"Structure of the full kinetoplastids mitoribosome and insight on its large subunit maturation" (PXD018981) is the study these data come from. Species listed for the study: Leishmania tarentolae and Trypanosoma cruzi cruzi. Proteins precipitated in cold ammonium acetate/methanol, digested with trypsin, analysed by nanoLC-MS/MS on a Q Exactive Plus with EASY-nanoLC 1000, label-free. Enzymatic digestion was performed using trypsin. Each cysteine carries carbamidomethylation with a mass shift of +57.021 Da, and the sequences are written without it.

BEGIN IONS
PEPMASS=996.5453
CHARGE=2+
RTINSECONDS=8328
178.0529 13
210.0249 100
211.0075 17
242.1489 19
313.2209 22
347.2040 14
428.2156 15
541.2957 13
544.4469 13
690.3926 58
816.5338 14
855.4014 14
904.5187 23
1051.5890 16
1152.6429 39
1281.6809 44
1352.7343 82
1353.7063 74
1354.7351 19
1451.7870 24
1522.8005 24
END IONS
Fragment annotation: 347.2040 y3; 690.3926 y6; 904.5187 y8; 1051.5890 y9; 1152.6429 y10; 1281.6809 y11; 1352.7343 y12; 1451.7870 y13; 242.1489 b3; 541.2957 b6
Leading candidate: LAGVEAVAETFTIPFVATR, probability 99%
Modified residues: none; Theoretical neutral mass: 1991.0728 Da; Error: +1.6 ppm; Order not shown by the fragments: L1-G3, V4-A6, T12-I13, P14-V16, A17-R19